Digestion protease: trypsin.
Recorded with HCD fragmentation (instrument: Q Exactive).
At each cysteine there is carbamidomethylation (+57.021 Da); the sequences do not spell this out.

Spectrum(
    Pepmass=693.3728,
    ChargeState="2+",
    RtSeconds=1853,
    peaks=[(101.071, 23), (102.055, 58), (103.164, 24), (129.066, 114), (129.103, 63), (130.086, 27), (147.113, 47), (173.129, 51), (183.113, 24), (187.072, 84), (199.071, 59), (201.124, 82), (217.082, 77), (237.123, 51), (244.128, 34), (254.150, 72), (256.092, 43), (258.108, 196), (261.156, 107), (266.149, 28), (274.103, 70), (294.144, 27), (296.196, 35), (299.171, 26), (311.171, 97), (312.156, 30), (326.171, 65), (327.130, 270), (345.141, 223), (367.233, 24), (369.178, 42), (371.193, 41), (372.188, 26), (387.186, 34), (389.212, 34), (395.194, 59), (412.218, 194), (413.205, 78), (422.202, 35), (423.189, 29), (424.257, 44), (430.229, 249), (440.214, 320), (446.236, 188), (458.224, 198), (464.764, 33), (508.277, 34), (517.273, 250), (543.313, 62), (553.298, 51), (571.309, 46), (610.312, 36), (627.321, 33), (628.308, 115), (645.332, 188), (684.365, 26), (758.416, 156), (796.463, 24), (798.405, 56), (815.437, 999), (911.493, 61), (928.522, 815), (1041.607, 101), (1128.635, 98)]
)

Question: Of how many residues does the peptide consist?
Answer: Length: 14 residues.

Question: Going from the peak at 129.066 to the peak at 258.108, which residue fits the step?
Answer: The step is 129.042; glutamate (E) has residue mass 129.043 and matches it.

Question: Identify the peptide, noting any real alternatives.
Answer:
1. AGESIIGLQAGQNK (99%)

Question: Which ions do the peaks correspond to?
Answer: 101.071 (a2), 102.055 (imm. E), 129.066 (b2), 129.103 (y1-H2O), 130.086 (y1-NH3), 147.113 (y1), 173.129 (int. SI-CO), 183.113 (int. SI-H2O), 187.072 (int. GE), 199.071 (int. ES-H2O), 201.124 (int. SI), 217.082 (int. ES), 244.128 (y2-NH3), 256.092 (int. GES-H2O), 258.108 (b3), 261.156 (y2), 274.103 (int. GES), 299.171 (int. GLQ), 327.130 (b4-H2O), 345.141 (b4), 372.188 (y3-NH3), 387.186 (int. GESI), 389.212 (y3), 430.229 (a5), 440.214 (b5-H2O), 446.236 (y4), 458.224 (b5), 464.764 (y9^2+), 517.273 (y5), 543.313 (a6), 553.298 (b6-H2O), 571.309 (b6), 628.308 (y6-NH3), 645.332 (y6), 684.365 (prec-H2O^2+), 758.416 (y7), 798.405 (y8-NH3), 815.437 (y8), 911.493 (y9-NH3), 928.522 (y9), 1041.607 (y10), 1128.635 (y11)

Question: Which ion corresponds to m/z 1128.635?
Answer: At m/z 1128.635: y11, corresponding to the last 11 residues (SIIGLQAGQNK), charge 1+.

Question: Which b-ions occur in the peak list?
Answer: b2, b3, b4, b5 and b6.